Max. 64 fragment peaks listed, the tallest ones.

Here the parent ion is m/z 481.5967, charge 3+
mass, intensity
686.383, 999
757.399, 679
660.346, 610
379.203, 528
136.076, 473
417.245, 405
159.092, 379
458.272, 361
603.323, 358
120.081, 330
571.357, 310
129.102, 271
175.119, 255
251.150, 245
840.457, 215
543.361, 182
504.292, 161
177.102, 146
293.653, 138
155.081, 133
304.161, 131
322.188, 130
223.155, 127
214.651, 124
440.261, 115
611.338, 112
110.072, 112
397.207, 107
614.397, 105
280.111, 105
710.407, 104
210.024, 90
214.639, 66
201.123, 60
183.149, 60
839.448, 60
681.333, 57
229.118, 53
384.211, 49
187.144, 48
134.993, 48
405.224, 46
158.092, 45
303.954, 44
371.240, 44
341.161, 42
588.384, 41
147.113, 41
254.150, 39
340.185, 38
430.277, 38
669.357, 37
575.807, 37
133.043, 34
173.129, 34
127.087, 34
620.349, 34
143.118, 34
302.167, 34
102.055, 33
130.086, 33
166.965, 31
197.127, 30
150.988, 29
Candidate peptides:
1. RLTSLDPGWLER	secure
Chemical formula: C64H103N19O19
Theoretical neutral mass: 1441.7678 Da
Cleavages seen: 9 of 11
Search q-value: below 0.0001
Protein: ATP-dependent DNA helicase Q4 (Recql4, Q75NR7)
Protein positions: 183-194
Precursor neutral mass: 1441.768 Da
Residues whose order the peaks leave open: R1-T3
Marked peaks:
- 175.119: y(1)
- 304.161: y(2)
- 417.245: y(3)
- 603.323: y(4)
- 302.167: y(4)^2
- 660.346: y(5)
- 757.399: y(6)
- 379.203: y(6)^2
- 371.240: b(3)
- 458.272: b(4)
- 571.357: b(5)
- 686.383: b(6)
- 840.457: b(8)
- 158.092: y(1)-17
- 293.653: y(4)-17^2
- 127.087: b(2)-17^2
- 440.261: b(4)-18
- 669.357: b(6)-17
- 430.277: a(4)
- 543.361: a(5)
- 155.081: int. PG
- 173.129: int. SL-28
- 201.123: int. SL
- 229.118: int. LD
- 341.161: int. PGW
- 102.055: immonium E
- 159.092: immonium W
Likely also present: HIPGVVEVTLSYK (3+), giving y(1) 147.113, b(2) 251.150, y(3) 397.207, b(4) 405.224, b(5) 504.292, y(5) 611.338, y(6) 710.407, y(7) 839.448

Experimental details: The sample analysed here came from Mus musculus. Experimental condition: strain: mHippoE-2; material: hippocampal cell line lysate; extract: RNA pulldown, streptavidin-agarose, biotin elution. For digestion, trypsin was used. Acquired on Q Exactive HF.